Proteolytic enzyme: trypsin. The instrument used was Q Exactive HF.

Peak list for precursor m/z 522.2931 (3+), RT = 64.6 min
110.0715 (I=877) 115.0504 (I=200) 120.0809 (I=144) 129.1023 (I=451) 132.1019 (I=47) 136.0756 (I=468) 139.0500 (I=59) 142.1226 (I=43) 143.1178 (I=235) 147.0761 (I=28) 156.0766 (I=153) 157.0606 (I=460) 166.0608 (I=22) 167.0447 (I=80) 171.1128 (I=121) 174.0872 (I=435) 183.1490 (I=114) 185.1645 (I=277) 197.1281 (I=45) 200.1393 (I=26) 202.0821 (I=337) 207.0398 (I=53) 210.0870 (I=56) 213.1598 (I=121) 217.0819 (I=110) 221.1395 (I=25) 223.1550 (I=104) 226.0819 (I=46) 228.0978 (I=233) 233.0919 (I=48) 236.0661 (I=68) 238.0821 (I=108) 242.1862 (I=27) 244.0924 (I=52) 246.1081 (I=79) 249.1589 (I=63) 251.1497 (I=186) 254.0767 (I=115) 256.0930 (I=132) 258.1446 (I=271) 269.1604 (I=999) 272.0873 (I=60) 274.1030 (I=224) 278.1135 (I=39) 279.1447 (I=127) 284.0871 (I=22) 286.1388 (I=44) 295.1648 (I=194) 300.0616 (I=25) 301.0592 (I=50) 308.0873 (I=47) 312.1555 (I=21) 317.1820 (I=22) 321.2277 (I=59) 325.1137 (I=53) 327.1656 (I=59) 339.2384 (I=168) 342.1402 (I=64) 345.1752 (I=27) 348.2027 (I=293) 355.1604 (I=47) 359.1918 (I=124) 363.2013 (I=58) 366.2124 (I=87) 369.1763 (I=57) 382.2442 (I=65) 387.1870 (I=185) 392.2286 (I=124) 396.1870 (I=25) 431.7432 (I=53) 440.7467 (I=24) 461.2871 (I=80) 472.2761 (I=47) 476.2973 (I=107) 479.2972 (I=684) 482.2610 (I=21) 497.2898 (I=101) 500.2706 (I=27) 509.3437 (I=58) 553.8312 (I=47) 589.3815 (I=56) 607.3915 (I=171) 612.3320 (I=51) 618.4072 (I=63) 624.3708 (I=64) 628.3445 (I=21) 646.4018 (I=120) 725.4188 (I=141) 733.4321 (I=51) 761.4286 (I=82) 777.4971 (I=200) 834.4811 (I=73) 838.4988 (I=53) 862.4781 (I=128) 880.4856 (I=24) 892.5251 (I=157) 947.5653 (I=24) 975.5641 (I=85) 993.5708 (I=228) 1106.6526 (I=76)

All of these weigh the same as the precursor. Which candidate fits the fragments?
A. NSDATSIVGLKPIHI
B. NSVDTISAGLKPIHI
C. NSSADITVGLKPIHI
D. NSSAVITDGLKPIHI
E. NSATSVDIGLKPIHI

Answer: D

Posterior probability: 0.99
Ion assignments: y2 269.1604; imm H 110.0715; y4 479.2972; a2 174.0872; b2 202.0821; int. PIH 348.2027; int. SAV 258.1446; int. SSA-H2O 228.0978; y9 993.5708; int. TDG 274.1030; y7 777.4971; y2-H2O 251.1497; int. ITDG 387.1870; y5 607.3915; int. LKP 339.2384; y8 892.5251; int. TDG-H2O 256.0930; int. KPIH 476.2973; y9²⁺ 497.2898; y9-H2O 975.5641; y4-H2O 461.2871; int. SSA 246.1081; y10 1106.6526; y3 382.2442; b4-H2O 342.1402; b3-NH3 272.0873; y1 132.1019; y10²⁺ 553.8312; int. DGL 286.1388; int. SSAV 345.1752